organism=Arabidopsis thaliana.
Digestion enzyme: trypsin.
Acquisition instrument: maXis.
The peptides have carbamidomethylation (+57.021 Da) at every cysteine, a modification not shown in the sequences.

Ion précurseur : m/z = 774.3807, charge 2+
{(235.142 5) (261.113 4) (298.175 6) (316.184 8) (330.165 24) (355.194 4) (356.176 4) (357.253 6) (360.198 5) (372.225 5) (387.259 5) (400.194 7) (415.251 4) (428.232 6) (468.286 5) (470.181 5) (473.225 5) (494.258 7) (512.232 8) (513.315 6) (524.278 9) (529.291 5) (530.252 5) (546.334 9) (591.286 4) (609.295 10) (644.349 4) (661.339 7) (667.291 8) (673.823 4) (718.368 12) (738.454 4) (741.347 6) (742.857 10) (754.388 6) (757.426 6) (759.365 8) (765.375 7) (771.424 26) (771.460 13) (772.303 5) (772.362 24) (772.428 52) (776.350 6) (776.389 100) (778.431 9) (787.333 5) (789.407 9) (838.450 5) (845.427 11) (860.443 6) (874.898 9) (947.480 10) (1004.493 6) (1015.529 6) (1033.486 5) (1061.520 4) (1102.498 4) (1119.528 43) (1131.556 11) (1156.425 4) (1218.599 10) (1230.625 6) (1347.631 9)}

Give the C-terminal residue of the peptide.
Lysine [K].

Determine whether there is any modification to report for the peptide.
Yes, list deamidation on N5.

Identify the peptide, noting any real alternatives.
  TVEVN(deam)GSAAGDLTQGK, very high

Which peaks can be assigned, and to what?
330.17: b3, 529.29: y5-NH3, 546.33: y5, 661.34: y6, 718.37: y7, 741.35: b8-H2O, 759.37: b8, 765.38: precursor-H2O 2+, 789.41: y8, 860.44: y9, 947.48: y10, 1004.49: y11, 1102.50: y12-NH3, 1119.53: y12, 1218.60: y13, 1347.63: y14

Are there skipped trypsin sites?
None.

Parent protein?
Mediator of RNA polymerase II transcription subunit 14 (MED14, Q9SR02), residues 1652 to 1667 (not unique: other genes encoding it, 1).

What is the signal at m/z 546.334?
The peak at m/z 546.334 is y5: the last 5 residues (LTQGK), charge 1+.